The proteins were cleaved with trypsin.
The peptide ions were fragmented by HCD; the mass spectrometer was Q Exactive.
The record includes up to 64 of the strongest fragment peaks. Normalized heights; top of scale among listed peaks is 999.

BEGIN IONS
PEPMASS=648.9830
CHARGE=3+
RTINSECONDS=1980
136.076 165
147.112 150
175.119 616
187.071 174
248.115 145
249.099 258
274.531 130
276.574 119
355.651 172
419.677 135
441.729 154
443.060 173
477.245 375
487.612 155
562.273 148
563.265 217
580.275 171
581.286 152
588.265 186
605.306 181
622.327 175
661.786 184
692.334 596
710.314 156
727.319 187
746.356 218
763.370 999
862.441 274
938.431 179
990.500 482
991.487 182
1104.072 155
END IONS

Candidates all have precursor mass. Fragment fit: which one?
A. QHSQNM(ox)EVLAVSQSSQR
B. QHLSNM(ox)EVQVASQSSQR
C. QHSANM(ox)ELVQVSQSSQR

Candidate B.

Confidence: confident, 99%
Peak assignments: 175.119 (y1); 248.115 (b2-18); 249.099 (b2-17); 355.651 (b6-17^2+); 419.677 (b7-18^2+); 477.245 (y4); 562.273 (b5-18); 563.265 (b5-17); 605.306 (y5); 692.334 (y6); 727.319 (b6); 746.356 (y7-17); 763.370 (y7); 862.441 (y8); 990.500 (y9)